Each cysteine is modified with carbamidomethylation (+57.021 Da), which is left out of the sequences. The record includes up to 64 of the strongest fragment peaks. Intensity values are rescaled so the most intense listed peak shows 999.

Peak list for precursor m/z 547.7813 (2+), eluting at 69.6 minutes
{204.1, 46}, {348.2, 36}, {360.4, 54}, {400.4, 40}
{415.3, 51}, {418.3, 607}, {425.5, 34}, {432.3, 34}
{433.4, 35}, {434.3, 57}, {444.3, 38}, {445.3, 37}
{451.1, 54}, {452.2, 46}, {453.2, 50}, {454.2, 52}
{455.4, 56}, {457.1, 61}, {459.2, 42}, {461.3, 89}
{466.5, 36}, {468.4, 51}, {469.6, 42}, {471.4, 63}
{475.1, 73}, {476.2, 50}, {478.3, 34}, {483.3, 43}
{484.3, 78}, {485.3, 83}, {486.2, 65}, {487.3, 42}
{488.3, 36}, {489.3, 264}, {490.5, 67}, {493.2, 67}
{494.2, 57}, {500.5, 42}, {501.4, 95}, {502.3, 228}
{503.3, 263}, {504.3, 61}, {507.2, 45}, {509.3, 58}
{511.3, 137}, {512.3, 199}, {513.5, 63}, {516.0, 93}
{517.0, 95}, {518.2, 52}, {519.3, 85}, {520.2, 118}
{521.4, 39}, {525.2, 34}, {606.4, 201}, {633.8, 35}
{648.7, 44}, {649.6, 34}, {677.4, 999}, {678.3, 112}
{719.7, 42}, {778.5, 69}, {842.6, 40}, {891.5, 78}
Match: FVIDMATLGQ, probability 0.98
Modifications: none
Molecular formula: C49H79N11O15S
Monoisotopic mass: 1093.5478 Da
Precursor mass error: +0.2 ppm
Explained intensity: 41%
Observed mass: 1093.548 Da
Peak assignments: 204.1 is y2; 418.3 is y4; 489.3 is y5; 360.4 is b3; 606.4 is b5; 677.4 is b6; 778.5 is b7; 891.5 is b8; 490.5 is y5 M+1; 678.3 is b6 M+1

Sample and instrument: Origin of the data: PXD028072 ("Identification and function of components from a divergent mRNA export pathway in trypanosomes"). The analysed material came from Trypanosoma cruzi Dm28c. Experimental condition: strain: Dm28c; genotype: wild type. Digestion: trypsin. The spectra were recorded on LTQ Orbitrap XL ETD. Low-resolution MS/MS; allow 0.5 m/z on fragment masses.